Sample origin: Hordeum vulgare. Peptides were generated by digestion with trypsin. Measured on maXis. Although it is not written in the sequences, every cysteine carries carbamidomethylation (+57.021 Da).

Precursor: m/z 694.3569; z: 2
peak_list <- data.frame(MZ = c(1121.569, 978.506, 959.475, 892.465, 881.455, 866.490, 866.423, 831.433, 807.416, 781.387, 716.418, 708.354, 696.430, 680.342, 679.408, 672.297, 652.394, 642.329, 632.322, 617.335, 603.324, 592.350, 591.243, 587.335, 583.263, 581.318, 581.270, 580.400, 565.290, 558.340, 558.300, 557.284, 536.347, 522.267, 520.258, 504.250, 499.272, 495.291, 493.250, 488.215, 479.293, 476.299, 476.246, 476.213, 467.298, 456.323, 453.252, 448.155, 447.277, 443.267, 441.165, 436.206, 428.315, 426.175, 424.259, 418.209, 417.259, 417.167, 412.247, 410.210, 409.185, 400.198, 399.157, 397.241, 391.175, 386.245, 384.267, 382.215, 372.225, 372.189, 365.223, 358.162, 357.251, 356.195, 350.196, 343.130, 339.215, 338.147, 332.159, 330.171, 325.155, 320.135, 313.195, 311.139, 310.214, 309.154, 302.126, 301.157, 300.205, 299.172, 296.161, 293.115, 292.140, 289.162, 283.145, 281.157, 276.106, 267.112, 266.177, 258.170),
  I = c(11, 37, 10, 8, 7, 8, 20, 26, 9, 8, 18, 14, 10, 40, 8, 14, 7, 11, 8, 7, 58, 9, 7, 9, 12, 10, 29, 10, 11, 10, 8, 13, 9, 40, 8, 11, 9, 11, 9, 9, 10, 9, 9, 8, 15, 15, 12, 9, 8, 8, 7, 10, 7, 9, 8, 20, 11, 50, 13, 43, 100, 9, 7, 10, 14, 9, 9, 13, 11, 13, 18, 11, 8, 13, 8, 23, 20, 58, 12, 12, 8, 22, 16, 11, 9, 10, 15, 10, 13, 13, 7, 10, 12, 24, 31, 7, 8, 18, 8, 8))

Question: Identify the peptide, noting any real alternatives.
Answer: VFYFDIGENKR [very high, 98%]

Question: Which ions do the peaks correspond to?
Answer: 417.259 y_3+, 603.324 y_5+, 716.418 y_6+, 831.433 y_7+, 978.506 y_8+, 410.210 b_3+, 557.284 b_4+, 672.297 b_5+, 350.196 y_6-NH3++, 382.215 a_3+

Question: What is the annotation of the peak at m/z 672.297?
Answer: That peak, m/z 672.297, is b_5+: the first 5 residues (VFYFD), charge 1+.